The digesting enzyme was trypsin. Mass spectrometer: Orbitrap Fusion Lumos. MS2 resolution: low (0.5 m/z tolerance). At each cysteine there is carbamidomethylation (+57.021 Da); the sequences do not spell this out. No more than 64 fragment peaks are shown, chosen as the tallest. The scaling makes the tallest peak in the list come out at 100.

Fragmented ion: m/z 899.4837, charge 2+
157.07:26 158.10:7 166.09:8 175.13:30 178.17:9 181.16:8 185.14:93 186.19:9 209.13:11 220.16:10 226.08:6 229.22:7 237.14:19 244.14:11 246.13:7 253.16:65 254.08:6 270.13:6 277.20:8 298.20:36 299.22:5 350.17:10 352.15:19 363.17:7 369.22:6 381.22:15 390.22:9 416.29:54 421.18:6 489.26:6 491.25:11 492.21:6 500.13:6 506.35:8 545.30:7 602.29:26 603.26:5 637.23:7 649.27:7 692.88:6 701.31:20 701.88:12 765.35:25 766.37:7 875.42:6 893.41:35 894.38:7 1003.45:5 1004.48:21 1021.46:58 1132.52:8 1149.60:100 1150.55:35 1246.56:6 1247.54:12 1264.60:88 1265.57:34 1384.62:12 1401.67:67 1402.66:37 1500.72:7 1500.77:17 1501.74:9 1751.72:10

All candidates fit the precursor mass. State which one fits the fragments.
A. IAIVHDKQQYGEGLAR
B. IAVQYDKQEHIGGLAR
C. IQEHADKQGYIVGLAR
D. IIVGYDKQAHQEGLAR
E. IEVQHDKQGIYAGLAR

Answer: A, IAIVHDKQQYGEGLAR. b and y ions matched in the spectrum: 16 for A, 5 for B, 4 for C, 4 for D and 4 for E.

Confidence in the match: 99%
Peak identities: 175.13 y(1), 246.13 y(2), 416.29 y(4), 545.30 y(5), 602.29 y(6), 765.35 y(7), 893.41 y(8), 1021.46 y(9), 1149.60 y(10), 1264.60 y(11), 1401.67 y(12), 701.31 y(12)++, 1500.77 y(13), 185.14 b(2), 298.20 b(3), 649.27 b(6), 229.22 y(2)-NH3, 875.42 y(8)-H2O, 1003.45 y(9)-H2O, 1004.48 y(9)-NH3, 1132.52 y(10)-NH3, 1246.56 y(11)-H2O, 1247.54 y(11)-NH3, 1384.62 y(12)-NH3, 270.13 a(3), 369.22 a(4), 506.35 a(5), 157.07 y(1)-H2O or a(2), 603.26 y(6) 13C, 766.37 y(7) 13C, 894.38 y(8) 13C, 1150.55 y(10) 13C, 1265.57 y(11) 13C, 1402.66 y(12) 13C, 1501.74 y(13) 13C